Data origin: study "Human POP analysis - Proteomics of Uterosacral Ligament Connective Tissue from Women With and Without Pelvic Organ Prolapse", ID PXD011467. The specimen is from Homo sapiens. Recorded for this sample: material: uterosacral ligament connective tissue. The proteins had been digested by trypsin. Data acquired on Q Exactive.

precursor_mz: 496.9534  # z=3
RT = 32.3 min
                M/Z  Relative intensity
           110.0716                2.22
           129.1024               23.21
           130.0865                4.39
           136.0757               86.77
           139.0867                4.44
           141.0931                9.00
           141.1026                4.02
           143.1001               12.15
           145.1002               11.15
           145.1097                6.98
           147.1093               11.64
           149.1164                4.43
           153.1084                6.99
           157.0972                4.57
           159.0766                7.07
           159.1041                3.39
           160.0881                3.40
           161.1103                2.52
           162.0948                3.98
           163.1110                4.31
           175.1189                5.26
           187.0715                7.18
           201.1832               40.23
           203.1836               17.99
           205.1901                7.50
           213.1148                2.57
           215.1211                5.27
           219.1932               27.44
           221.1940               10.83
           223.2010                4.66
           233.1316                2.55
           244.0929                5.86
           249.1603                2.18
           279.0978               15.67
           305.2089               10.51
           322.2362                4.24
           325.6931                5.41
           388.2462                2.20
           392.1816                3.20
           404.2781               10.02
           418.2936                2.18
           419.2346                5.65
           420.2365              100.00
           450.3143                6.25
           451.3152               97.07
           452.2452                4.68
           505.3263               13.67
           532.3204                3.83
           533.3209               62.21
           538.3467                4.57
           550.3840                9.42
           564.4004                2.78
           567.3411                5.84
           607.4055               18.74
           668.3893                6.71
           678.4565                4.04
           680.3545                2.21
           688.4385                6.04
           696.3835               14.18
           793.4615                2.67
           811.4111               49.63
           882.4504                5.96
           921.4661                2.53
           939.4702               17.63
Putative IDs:
1. [iTRAQ8plex]-DLYDAGVK[iTRAQ8plex] (firm)
Molecular formula: C53[13C]14H109N15[15N]2O20
Precursor error: -4.1 ppm
Backbone bonds with an ion: 7 of 7
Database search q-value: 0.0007
Neutral mass: 1487.838 Da
Order not shown by the fragments: none
Assignments:
129.1024  internal GV-CO
136.0757  immonium Y
157.0972  internal GV
159.0766  internal DA-CO
187.0715  internal DA
244.0929  internal DAG
279.0978  internal YD
305.2089  intact tag
392.1816  internal LYD
420.2365  b1
451.3152  y1
505.3263  a2
533.3209  b2
550.3840  y2
607.4055  y3
668.3893  a3
696.3835  b3
793.4615  y5
811.4111  b4
882.4504  b5
921.4661  b6-H2O
939.4702  b6